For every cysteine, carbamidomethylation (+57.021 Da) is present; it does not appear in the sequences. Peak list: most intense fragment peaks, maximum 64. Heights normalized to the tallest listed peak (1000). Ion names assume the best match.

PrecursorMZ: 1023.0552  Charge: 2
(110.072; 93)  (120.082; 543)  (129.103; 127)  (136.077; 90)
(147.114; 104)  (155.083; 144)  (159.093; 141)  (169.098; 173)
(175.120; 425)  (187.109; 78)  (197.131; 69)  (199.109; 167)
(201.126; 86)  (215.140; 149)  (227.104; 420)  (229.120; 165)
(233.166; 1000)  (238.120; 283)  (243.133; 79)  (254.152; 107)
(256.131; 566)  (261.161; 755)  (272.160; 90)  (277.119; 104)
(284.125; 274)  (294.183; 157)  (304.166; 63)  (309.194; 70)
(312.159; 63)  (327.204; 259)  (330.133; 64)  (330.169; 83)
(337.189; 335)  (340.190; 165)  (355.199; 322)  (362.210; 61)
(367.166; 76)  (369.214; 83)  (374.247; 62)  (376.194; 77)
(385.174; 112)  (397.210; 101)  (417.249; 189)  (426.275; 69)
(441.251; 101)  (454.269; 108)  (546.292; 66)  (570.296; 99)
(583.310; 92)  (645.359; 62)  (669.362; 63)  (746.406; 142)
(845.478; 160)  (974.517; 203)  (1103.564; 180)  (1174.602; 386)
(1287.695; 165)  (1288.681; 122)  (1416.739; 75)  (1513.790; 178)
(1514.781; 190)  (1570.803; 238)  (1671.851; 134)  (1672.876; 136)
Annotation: {"y1": 175.12, "y2": 304.17, "y3": 417.25, "y4": 546.29, "y5": 645.36, "y6": 746.41, "y7": 845.48, "y8": 974.52, "y9": 1103.56, "y10": 1174.60, "y11": 1287.70, "y12": 1416.74, "y13": 1513.79, "y14": 1570.80, "y15": 1671.85, "b2": 261.16, "b3": 374.25, "a2": 233.17, "int. GP": 155.08, "int. LT-H2O": 197.13, "int. PE-CO": 199.11, "int. VT": 201.13, "int. LT": 215.14, "int. PE": 227.10, "int. EV": 229.12, "int. TGP-H2O": 238.12, "int. EI": 243.13, "int. LTG-H2O": 254.15, "int. TGP": 256.13, "int. LTG": 272.16, "int. GPE": 284.13, "int. EVT-H2O": 312.16, "int. AEE": 330.13, "int. EVT": 330.17, "int. PEI": 340.19, "int. FLT": 362.21, "int. LTGP": 369.21, "int. TGPE": 385.17, "int. GPEI": 397.21, "imm F": 120.08}
Match: IFLTGPEIAEEVTVELER (0.99)
Mods: none; Elemental formula: C92H149N21O31; Calculated monoisotopic mass: 2044.0728 Da; Matched intensity: 72%; Bonds covered: 16 of 17; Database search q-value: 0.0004; Protein match: Pyruvate carboxylase (CSKR_100146, A0A8T1LZE6); Residues: 1044-1061; Taxon: Clonorchis sinensis; Observed mass: 2044.096 Da

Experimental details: Organisms in this study: Rattus norvegicus and Clonorchis sinensis. Sample conditions: time: adult stage. The proteins were cleaved with trypsin. The mass spectrometer used for acquisition was LTQ Orbitrap Elite.